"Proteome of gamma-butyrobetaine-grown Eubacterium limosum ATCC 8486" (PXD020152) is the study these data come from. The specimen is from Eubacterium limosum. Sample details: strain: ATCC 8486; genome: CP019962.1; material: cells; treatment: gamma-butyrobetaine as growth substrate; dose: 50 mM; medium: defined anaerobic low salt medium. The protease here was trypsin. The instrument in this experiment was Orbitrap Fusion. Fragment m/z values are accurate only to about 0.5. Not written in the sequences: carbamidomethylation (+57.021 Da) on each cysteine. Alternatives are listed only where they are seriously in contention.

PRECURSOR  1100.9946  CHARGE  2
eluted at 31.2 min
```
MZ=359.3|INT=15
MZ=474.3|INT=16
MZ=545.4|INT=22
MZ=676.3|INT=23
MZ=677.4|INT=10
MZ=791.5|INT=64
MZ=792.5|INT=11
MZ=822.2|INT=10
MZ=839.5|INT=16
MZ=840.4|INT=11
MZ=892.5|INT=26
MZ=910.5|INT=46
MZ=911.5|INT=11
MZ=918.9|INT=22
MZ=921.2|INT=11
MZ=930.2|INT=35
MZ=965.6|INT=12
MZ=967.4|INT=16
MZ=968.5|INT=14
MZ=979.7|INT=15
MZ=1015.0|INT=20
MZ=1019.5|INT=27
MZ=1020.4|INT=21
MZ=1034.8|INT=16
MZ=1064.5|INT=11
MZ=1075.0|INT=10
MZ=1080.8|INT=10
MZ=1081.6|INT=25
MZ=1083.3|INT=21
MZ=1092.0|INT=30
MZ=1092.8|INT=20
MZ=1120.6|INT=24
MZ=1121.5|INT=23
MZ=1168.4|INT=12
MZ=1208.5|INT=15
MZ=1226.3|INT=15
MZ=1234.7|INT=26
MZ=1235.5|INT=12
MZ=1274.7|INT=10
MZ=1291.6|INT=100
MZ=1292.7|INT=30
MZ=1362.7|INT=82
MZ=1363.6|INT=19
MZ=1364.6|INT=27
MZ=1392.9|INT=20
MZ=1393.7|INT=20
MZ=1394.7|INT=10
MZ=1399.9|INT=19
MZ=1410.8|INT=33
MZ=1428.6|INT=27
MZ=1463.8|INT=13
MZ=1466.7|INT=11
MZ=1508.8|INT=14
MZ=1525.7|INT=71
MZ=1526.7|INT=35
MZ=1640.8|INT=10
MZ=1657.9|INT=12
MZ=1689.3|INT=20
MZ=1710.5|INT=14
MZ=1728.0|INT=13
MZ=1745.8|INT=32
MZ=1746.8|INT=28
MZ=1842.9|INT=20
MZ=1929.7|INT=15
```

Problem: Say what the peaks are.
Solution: 359.3 -> y3 | 474.3 -> y4 | 545.4 -> y5 | 791.5 -> y7 | 1019.5 -> y9 | 1120.6 -> y10 | 1234.7 -> y11 | 1291.6 -> y12 | 1362.7 -> y13 | 1525.7 -> y14 | 1745.8 -> y16 | 930.2 -> y17²⁺ | 979.7 -> y18²⁺ | 1015.0 -> y19²⁺ | 839.5 -> b8 | 910.5 -> b9 | 967.4 -> b10 | 1081.6 -> b11 | 1410.8 -> b14 | 1728.0 -> b17 | 1842.9 -> b18 | 1929.7 -> b19 | 892.5 -> b9-H2O | 1064.5 -> b11-NH3 | 1393.7 -> b14-NH3 | 676.3 -> y6 or b7 | 1508.8 -> b15-NH3 or y14-NH3 | 1092.0 -> p-H2O²⁺ | 792.5 -> y7 iso1 | 840.4 -> b8 iso1 | 911.5 -> b9 iso1 | 1020.4 -> y9 iso1 | 1235.5 -> y11 iso1 | 1292.7 -> y12 iso1 | 1363.6 -> y13 iso1 | 1394.7 -> b14-NH3 iso1 | 1526.7 -> y14 iso1 | 1746.8 -> y16 iso1

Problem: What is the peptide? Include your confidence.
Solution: DGAVLGYYAGNTDIDMADSPR (high, 99%)

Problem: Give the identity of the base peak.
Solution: m/z 1291.6 is due to y12, that is, the last 12 residues (GNTDIDMADSPR), charge 1+.

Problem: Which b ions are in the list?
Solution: b8, b9, b10, b11, b14, b17, b18 and b19.